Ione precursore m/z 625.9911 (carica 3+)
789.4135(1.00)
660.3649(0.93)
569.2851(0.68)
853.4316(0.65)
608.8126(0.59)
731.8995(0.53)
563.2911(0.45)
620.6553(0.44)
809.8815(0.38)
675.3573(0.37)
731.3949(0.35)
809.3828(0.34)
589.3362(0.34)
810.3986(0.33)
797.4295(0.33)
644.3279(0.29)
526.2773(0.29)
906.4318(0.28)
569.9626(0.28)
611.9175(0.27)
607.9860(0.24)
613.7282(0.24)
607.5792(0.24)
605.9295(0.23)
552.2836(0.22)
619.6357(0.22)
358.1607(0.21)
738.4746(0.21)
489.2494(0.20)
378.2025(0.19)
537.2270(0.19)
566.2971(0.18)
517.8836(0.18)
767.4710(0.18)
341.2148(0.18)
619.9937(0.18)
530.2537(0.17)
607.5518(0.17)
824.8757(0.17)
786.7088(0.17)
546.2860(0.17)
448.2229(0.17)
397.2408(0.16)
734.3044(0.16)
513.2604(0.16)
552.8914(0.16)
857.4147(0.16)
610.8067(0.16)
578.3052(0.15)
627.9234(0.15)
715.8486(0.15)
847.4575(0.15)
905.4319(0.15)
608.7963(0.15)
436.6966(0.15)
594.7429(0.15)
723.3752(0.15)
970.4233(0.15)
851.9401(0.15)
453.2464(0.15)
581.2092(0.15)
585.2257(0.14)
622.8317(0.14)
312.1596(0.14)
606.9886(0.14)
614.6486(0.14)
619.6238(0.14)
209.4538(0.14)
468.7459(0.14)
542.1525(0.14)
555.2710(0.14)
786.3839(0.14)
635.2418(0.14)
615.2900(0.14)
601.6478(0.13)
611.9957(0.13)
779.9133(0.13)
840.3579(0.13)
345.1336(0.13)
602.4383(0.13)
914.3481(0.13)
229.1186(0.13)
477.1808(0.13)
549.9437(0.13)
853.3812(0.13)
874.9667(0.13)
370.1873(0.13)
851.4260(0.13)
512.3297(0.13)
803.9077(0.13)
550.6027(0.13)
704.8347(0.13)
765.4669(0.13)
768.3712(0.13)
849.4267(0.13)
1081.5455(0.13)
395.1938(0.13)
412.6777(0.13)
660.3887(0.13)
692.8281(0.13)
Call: GLEDLKEFFHASGQGLK, 90%
Modifications: none
Calculated monoisotopic mass: 1874.9527 Da
Matched intensity: 22%
Measured neutral mass: 1874.951 Da
Order taken from the database: L5-K6, S12-K17
Peak annotations: 526.2773 is y14^3+, 546.2860 is y10^2+, 589.3362 is y6, 606.9886 is y16^3+, 608.7963 is b10^2+, 610.8067 is y11^2+, 619.9937 is prec-H2O^3+, 644.3279 is b11^2+, 660.3649 is y7, 731.3949 is y13^2+, 731.8995 is y13^2+ M+1, 768.3712 is b7-NH3, 779.9133 is y14-H2O^2+, 797.4295 is y8, 853.4316 is y15^2+

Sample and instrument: The sample is from Adineta vaga. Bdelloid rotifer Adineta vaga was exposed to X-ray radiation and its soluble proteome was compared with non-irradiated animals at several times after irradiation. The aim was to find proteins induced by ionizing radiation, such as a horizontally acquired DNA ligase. Sample conditions: material: whole animal soluble protein extract. The digest was prepared with trypsin. The instrument was timsTOF Pro.